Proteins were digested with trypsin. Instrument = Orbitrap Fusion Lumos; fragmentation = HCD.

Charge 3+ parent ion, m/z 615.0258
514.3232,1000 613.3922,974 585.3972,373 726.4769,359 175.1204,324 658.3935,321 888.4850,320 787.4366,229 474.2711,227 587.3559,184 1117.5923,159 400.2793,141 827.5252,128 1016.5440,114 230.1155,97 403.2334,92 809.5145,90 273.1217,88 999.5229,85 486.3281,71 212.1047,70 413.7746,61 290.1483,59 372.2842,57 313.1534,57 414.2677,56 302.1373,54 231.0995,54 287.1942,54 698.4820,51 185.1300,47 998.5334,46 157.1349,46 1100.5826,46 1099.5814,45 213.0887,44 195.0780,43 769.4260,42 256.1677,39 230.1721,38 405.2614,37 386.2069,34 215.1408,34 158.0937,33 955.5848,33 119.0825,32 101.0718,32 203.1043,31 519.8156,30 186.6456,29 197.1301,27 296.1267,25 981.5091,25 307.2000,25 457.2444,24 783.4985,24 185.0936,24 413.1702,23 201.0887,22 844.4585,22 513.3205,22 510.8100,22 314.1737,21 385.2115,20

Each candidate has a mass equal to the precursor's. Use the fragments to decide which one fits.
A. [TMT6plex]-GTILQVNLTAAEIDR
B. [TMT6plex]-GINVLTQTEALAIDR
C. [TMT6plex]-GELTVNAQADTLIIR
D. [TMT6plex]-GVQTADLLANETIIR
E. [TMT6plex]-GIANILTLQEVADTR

B = [TMT6plex]-GINVLTQTEALAIDR. A count of matched b and y ions gives 6 for A, 17 for B, 2 for C, 3 for D and 3 for E.

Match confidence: confident, 99%
Marked peaks: 101.0718 -> imm(Q) | 157.1349 -> internal AL-CO | 158.0937 -> y(1)-NH3 | 175.1204 -> y(1) | 185.1300 -> internal AL | 197.1301 -> internal LT-H2O | 201.0887 -> internal EA | 203.1043 -> internal TE-CO | 212.1047 -> internal TQ-H2O | 213.0887 -> internal TE-H2O | 215.1408 -> internal LT | 230.1155 -> internal TQ | 230.1721 -> cleaved tag | 231.0995 -> internal TE | 256.1677 -> internal ALA | 273.1217 -> y(2)-NH3 | 287.1942 -> b(1) | 290.1483 -> y(2) | 302.1373 -> internal TEA | 314.1737 -> internal EAL | 372.2842 -> a(2) | 385.2115 -> internal EALA | 386.2069 -> y(3)-NH3 | 400.2793 -> b(2) | 403.2334 -> y(3) | 457.2444 -> y(4)-NH3 | 474.2711 -> y(4) | 486.3281 -> a(3) | 514.3232 -> b(3) | 585.3972 -> a(4) | 587.3559 -> y(5) | 613.3922 -> b(4) | 658.3935 -> y(6) | 698.4820 -> a(5) | 726.4769 -> b(5) | 769.4260 -> y(7)-H2O | 787.4366 -> y(7) | 809.5145 -> b(6)-H2O | 827.5252 -> b(6) | 888.4850 -> y(8) | 955.5848 -> b(7) | 998.5334 -> y(9)-H2O | 999.5229 -> y(9)-NH3 | 1016.5440 -> y(9) | 1099.5814 -> y(10)-H2O | 1100.5826 -> y(10)-H2O M+1 | 1117.5923 -> y(10)